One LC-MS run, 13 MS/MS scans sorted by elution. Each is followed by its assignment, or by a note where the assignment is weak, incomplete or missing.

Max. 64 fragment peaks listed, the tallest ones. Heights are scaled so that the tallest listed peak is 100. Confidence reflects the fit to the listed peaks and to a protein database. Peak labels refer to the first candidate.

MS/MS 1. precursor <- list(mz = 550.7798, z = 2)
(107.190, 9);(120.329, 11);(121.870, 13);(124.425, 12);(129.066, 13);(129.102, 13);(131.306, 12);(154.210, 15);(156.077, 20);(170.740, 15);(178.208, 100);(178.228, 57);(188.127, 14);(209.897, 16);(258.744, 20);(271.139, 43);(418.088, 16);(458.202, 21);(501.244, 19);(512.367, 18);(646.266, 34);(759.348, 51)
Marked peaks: 156.077 -> y1 | 458.202 -> y4 | 646.266 -> y6 | 759.348 -> y7 | 501.244 -> y8(2+)
Rank 1: VK[GG]LGMTNSH, 99%
PTMs: a diglycine remnant of ubiquitin on K2 | Bond coverage: 5 of 8 | Measured neutral mass: 1099.545 Da | Residues whose order the peaks leave open: G4-M5, T6-S8

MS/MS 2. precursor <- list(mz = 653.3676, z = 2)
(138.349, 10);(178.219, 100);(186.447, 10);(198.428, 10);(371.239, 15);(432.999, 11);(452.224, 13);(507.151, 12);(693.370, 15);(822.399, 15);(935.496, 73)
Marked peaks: 452.224 -> y3 | 693.370 -> y5 | 822.399 -> y6 | 935.496 -> y7 | 371.239 -> b2
Rank 1: K[GG]KLEQLYNR, 70%; KK[GG]LEQLYNR, 25%
Localization is not certain.
Measured neutral mass: 1304.721 Da

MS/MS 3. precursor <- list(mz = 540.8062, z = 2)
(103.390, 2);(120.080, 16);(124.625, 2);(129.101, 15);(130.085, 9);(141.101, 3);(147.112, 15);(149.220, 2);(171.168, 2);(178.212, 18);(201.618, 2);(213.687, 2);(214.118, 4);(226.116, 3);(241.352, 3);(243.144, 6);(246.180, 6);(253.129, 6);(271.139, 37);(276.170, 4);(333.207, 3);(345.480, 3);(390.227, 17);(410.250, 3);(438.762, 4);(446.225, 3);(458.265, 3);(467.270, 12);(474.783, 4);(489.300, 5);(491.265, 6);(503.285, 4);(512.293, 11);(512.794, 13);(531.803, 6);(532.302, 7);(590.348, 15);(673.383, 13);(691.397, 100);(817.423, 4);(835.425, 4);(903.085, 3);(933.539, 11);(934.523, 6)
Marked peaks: 147.112 -> y1 | 246.180 -> y2 | 333.207 -> y3 | 489.300 -> y5 | 590.348 -> y6 | 691.397 -> y7 | 933.539 -> y8 | 467.270 -> y8(2+) | 491.265 -> b3 | 835.425 -> b7 | 129.101 -> y1-18 | 130.085 -> y1-17 | 673.383 -> y7-18 | 458.265 -> y8-18(2+) | 817.423 -> b7-18 | 531.803 -> p-18(2+) | 120.080 -> imm F | 532.302 -> p-18(2+)+i
Rank 1: FK[GG]TTVGSVK, 99%
PTMs: a diglycine remnant of ubiquitin on K2 | Bond coverage: 7 of 8 | Measured neutral mass: 1079.598 Da | Residues whose order the peaks leave open: V5-G6

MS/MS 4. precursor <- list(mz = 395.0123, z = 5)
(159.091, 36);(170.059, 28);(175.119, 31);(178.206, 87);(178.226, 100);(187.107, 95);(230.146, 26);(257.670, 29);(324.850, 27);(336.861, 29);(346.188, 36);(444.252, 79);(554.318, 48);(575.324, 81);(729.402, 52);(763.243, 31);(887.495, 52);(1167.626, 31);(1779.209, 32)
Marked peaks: 175.119 -> y1 | 554.318 -> y3 | 346.188 -> y4(2+) | 887.495 -> y6 | 444.252 -> y6(2+) | 159.091 -> imm W
Rank 1: NPDTQWITKPVHK[GG]HR, 90%
PTMs: a diglycine remnant of ubiquitin on K13 | Bond coverage: 4 of 14 | Measured neutral mass: 1970.025 Da | Residues whose order the peaks leave open: N1-K9, P10-V11, K13-H14

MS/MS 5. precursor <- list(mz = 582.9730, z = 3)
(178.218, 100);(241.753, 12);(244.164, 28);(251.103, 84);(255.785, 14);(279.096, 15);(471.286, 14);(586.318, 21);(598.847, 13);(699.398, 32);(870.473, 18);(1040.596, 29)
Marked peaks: 244.164 -> y2 | 471.286 -> y4 | 586.318 -> y5 | 699.398 -> y6 | 1040.596 -> y8 | 598.847 -> y10(2+) | 279.096 -> b2 | 251.103 -> a2
Rank 1: DYSGQGVVK[GG]LDVQPK, 99%
PTMs: a diglycine remnant of ubiquitin on K9 | Bond coverage: 7 of 14 | Measured neutral mass: 1745.897 Da | Residues whose order the peaks leave open: D1-Y2, S3-Q5, G6-V7, V8-K9, V12-Q13, P14-K15

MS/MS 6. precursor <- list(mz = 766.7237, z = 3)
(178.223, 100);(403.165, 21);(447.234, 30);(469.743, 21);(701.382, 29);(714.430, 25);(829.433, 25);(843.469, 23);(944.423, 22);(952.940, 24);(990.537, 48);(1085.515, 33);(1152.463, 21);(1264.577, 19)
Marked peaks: 714.430 -> y5 | 843.469 -> y6 | 990.537 -> y7 | 701.382 -> b7
Rank 1: KSSGEIVYC[Carbamidomethyl]GQVFEK[GG]SPLR, 90%
PTMs: carbamidomethylation on C9 and a diglycine remnant of ubiquitin on K15 | Bond coverage: 4 of 18 | Measured neutral mass: 2297.149 Da | Residues whose order the peaks leave open: K1-V7, Y8-V12, K15-R19

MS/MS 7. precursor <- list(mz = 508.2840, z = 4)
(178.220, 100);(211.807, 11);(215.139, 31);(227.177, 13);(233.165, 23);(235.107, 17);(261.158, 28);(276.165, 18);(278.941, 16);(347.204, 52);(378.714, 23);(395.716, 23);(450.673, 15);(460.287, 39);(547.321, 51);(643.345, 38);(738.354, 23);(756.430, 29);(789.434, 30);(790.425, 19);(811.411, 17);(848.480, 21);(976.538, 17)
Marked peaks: 276.165 -> y2 | 347.204 -> y3 | 460.287 -> y4 | 547.321 -> y5 | 811.411 -> b7-18 | 215.139 -> a2
Rank 1: LEELKESILADK[GG]SLATR, 85%
PTMs: a diglycine remnant of ubiquitin on K12 | Bond coverage: 4 of 16 | Measured neutral mass: 2029.107 Da | Residues whose order the peaks leave open: L1-K12, T16-R17

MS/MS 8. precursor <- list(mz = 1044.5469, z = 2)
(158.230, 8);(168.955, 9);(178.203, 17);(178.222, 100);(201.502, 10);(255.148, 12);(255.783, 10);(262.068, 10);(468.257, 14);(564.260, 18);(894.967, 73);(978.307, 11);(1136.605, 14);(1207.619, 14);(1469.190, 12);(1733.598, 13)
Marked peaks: 564.260 -> y5 | 1136.605 -> y10 | 1207.619 -> y11 | 894.967 -> y15(2+) | 468.257 -> internal PQK[GG]
Rank 1: WLPQK[GG]NAAQFLLSTNDK, 90%
PTMs: a diglycine remnant of ubiquitin on K5 | Bond coverage: 4 of 16 | Measured neutral mass: 2087.079 Da | Residues whose order the peaks leave open: W1-L2, P3-N6, A8-L12, S13-K17

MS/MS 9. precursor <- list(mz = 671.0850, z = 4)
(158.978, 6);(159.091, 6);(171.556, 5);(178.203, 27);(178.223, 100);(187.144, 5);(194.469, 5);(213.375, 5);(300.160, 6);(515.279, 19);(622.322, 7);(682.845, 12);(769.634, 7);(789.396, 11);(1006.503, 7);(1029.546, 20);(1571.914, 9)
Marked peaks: 1029.546 -> y9 | 515.279 -> y9(2+) | 682.845 -> y12(2+) | 1006.503 -> y16(2+) | 300.160 -> b3
Rank 1: DALQEIYNQK[GG]GMFPGEQFKPAR, 60%
Measured neutral mass: 2680.311 Da

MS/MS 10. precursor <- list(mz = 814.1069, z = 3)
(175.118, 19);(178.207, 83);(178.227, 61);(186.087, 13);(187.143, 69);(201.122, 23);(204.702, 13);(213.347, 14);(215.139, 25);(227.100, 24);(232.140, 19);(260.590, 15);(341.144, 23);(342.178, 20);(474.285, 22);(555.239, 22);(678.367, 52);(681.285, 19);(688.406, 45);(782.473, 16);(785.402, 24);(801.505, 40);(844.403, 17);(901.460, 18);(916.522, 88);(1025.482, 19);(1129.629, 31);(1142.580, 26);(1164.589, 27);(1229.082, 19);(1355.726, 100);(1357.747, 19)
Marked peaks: 175.118 -> y1 | 232.140 -> y2 | 688.406 -> y5 | 916.522 -> y7 | 1129.629 -> y9 | 1355.726 -> y11 | 678.367 -> y11(2+) | 215.139 -> b2 | 187.143 -> a2 | 201.122 -> internal LS | 227.100 -> internal PE | 341.144 -> internal PEN | 555.239 -> internal PENVD
Rank 1: TILSNQTVDIPENVDITLK[GG]GR, 90%
PTMs: a diglycine remnant of ubiquitin on K19 | Bond coverage: 7 of 20 | Measured neutral mass: 2439.299 Da | Residues whose order the peaks leave open: T1-I2, L3-I10, P11-E12, N13-V14, D15-I16, T17-K19

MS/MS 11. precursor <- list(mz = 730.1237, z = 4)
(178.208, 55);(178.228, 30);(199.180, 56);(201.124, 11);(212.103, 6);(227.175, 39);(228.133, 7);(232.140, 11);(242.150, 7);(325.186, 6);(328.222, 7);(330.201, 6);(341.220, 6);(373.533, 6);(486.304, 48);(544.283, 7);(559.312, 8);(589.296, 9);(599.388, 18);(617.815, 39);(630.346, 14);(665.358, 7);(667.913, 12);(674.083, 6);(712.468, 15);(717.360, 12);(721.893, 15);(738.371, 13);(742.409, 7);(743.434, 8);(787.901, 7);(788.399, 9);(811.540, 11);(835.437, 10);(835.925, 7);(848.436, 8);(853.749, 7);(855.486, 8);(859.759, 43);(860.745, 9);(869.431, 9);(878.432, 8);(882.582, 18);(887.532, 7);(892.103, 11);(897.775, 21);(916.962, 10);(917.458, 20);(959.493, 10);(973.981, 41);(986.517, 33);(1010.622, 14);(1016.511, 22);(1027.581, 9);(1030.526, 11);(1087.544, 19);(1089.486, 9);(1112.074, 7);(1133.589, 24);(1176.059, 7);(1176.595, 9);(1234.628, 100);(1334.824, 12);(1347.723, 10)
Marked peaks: 738.371 -> y12(2+) | 787.901 -> y13(2+) | 869.431 -> y14(2+) | 859.759 -> y20(3+) | 897.775 -> y21(3+) | 227.175 -> b2 | 341.220 -> b3 | 721.893 -> b11(2+) | 199.180 -> a2 | 788.399 -> y13(2+)+i
Rank 1: ILNPEEIEK[GG]YVAEIEKEKEENEK, 60%
Measured neutral mass: 2916.466 Da

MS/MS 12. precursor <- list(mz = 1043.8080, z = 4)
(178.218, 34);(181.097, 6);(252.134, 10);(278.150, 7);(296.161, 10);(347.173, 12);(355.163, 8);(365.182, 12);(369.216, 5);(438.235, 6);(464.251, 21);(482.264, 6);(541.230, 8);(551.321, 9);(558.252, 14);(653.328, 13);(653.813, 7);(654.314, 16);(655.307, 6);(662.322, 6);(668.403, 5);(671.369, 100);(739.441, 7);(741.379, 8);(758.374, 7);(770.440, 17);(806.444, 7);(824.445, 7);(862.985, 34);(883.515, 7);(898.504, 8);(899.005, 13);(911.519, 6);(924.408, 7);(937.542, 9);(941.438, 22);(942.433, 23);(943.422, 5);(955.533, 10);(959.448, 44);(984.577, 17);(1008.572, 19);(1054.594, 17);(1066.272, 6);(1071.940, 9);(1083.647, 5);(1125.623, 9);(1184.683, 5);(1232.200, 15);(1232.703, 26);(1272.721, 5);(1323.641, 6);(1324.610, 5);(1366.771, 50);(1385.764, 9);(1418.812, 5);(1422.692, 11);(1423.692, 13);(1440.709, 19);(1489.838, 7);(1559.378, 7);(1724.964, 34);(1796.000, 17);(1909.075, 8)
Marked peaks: 671.369 -> y6 | 770.440 -> y7 | 883.515 -> y8 | 984.577 -> y9 | 1083.647 -> y10 | 1184.683 -> y11 | 1385.764 -> y13 | 1724.964 -> y15 | 862.985 -> y15(2+) | 1796.000 -> y16 | 898.504 -> y16(2+) | 1909.075 -> y17 | 1232.200 -> y23(2+) | 1366.771 -> y26(2+) | 911.519 -> y26(3+) | 1071.940 -> y31(3+) | 558.252 -> b5 | 758.374 -> b7 | 959.448 -> b9 | 1440.709 -> b14 | 541.230 -> b5-17 | 653.328 -> b6-18 | 654.314 -> b6-17 | 941.438 -> b9-18 | 942.433 -> b9-17 | 1323.641 -> b13-18 | 1324.610 -> b13-17 | 1422.692 -> b14-18 | 1423.692 -> b14-17 | 278.150 -> internal PPT-18 | 296.161 -> internal PPT | 355.163 -> internal PEQ | 369.216 -> internal VPTA | 438.235 -> internal PTAPA | 482.264 -> internal PPTSV | 551.321 -> internal PTAPAL | 899.005 -> y16(2+)+i | 1232.703 -> y23(2+)+i
Rank 1: QETAQISSNPPTSVPTAPALSSVIAPK[GG]NSTVTLVPEQIGK, 90%
PTMs: a diglycine remnant of ubiquitin on K27 | Bond coverage: 15 of 39 | Measured neutral mass: 4171.203 Da | Residues whose order the peaks leave open: Q1-Q5, I6-S7, S8-N9, P10-V14, P15-A17, P18-V23, P26-K27, N28-S29, P35-K40

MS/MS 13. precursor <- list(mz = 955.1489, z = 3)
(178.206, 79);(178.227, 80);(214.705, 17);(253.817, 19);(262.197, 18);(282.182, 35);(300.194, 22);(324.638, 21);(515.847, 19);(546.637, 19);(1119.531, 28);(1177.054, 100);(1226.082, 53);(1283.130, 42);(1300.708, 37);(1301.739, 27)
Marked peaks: 1300.708 -> y10 | 1226.082 -> y19(2+) | 300.194 -> b3 | 282.182 -> b3-18
Rank 1: LSVLVDEFC[Carbamidomethyl]SEFHPNPDVLK[GG]IYK, 50%; LSVLVDEFC[Carbamidomethyl]SEFHPNPDVLKIYK[GG], 10%
Localization is not certain.
Measured neutral mass: 2862.425 Da

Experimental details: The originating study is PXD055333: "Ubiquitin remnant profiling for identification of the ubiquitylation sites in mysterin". Sample from Homo sapiens. Sample conditions: strain: HEK293T; material: cells; genotype: mysterin ATPase mutant (K2426A/K2775A) overexpression; extract: K-ε-GG ubiquitin remnant peptide enrichment. Digestion: trypsin. MS2 spectra: HCD, acquired on Orbitrap Fusion Lumos.